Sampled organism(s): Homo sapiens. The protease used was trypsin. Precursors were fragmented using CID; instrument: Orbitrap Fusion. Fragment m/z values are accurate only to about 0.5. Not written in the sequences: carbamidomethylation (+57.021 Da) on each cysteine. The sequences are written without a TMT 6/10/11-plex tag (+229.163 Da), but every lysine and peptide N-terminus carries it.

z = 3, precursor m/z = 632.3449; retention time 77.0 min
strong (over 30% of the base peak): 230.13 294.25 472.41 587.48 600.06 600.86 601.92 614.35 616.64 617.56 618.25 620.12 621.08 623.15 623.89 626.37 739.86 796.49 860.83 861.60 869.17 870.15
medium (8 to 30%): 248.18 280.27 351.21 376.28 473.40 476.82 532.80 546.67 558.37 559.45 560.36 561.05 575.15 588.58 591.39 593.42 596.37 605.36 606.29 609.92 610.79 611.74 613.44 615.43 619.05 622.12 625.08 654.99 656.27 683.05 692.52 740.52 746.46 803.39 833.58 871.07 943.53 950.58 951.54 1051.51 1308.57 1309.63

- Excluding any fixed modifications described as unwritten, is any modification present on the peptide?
  The answer is no.

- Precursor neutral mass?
  A neutral mass of 1894.013 Da follows from (m/z − 1.00728) × 3.

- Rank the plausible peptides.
  KPCTFGSQNLER - secure, 99%

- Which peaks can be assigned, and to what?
  746.46: y6
803.39: y7 +G
950.58: y8 +F
1051.51: y9 +T
1308.57: y11 +PC
654.99: y11(2+)
587.48: b1 +K
294.25: b1(2+)
575.15: b6(2+)
683.05: b8(2+) +SQ
739.86: b9(2+) +N
796.49: b10(2+) +L
860.83: b11(2+) +E
609.92: b7-18(2+)
626.37: precursor-18(3+)
588.58: b1 M+1
1309.63: y11 M+1

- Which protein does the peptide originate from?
  General transcription factor II-I repeat domain-containing protein 1 (GTF2IRD1, Q9UHL9), residues 754 to 765.

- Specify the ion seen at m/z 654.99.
  m/z 654.99 is assigned as y11(2+), that is, the last 11 residues (PCTFGSQNLER), charge 2+.

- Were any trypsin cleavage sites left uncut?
  None.

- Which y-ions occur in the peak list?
  y6, y7, y8, y9 and y11.